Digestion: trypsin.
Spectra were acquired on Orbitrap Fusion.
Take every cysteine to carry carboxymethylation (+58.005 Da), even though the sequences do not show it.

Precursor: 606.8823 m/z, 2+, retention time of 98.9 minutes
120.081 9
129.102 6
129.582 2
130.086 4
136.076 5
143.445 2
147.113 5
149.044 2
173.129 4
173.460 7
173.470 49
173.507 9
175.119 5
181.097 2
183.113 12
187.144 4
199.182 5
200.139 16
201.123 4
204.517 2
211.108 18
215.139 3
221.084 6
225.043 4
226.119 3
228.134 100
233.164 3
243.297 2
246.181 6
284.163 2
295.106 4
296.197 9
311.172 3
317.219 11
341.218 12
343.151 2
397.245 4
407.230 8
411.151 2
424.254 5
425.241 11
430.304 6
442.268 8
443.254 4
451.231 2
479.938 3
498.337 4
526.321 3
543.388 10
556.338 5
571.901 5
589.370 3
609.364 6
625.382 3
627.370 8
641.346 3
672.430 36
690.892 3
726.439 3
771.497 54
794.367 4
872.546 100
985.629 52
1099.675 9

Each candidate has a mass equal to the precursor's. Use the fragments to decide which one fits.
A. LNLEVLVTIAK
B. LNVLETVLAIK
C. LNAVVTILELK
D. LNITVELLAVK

(D)

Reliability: very strong, 99%
Peak annotations: 129.10 [y1-H2O+] | 130.09 [y1-NH3+] | 147.11 [y1+] | 173.13 [internal TV-CO] | 183.11 [internal TV-H2O] | 187.14 [internal IT-CO] | 200.14 [a2+] | 201.12 [internal TV] | 211.11 [b2-NH3+] | 215.14 [internal IT] | 228.13 [b2+] | 246.18 [y2+] | 317.22 [y3+] | 341.22 [b3+] | 424.25 [b4-H2O+] | 425.24 [b4-NH3+] | 430.30 [y4+] | 442.27 [b4+] | 443.25 [internal ITVE] | 543.39 [y5+] | 672.43 [y6+] | 771.50 [y7+] | 872.55 [y8+] | 985.63 [y9+] | 1099.68 [y10+]